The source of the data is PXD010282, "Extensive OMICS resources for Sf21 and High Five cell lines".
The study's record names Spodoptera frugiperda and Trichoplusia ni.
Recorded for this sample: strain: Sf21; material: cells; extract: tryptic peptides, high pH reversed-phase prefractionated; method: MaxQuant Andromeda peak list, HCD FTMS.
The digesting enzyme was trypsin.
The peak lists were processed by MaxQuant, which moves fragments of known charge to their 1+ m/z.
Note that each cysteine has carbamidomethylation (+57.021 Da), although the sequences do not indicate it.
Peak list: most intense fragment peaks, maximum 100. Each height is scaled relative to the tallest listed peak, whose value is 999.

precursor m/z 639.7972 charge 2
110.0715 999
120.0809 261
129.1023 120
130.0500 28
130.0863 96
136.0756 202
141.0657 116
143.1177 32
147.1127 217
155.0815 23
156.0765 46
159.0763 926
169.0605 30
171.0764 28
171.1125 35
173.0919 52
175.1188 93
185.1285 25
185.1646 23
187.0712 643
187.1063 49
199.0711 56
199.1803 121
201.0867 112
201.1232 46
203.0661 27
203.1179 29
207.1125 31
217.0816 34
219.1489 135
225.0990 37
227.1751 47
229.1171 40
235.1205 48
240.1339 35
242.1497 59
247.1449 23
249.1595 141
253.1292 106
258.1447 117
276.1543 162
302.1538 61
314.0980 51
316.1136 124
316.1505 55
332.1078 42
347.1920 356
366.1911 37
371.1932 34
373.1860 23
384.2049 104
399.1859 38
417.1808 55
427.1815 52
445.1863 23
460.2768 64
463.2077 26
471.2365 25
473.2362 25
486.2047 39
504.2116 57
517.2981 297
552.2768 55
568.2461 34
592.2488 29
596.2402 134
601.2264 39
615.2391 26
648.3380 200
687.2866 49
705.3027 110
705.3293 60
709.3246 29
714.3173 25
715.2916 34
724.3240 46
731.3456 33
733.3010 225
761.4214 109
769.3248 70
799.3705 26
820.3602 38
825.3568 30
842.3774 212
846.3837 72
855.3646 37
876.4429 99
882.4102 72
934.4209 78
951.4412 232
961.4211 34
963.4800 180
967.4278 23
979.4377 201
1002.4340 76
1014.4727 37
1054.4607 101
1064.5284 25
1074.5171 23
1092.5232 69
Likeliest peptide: DAESDLMGIAEK (99%)
Modifications: none; Monoisotopic mass: 1277.5809 Da; Precursor mass error: -0.8 ppm; Explained intensity: 42%; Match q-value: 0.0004; Precursor neutral mass: 1277.580 Da; Order taken from the database: D1-A2
Fragment annotation: y1-H2O 129.1023 | y1-NH3 130.0863 | y1 147.1127 | a2 159.0763 | b2-H2O 169.0605 | b2 187.0712 | internal-GIA 242.1497 | y2-H2O 258.1447 | y2 276.1543 | internal-LMG 302.1538 | internal-ESD-H2O 314.0980 | b3 316.1136 | internal-SDL 316.1505 | internal-ESD 332.1078 | y3 347.1920 | internal-GIAE 371.1932 | internal-DLMG 417.1808 | y4 460.2768 | y9-H2O 2+ 473.2362 | y5 517.2981 | y6 648.3380 | y7 761.4214 | y8 876.4429 | y9 963.4800 | y10-H2O 1074.5171 | y10 1092.5232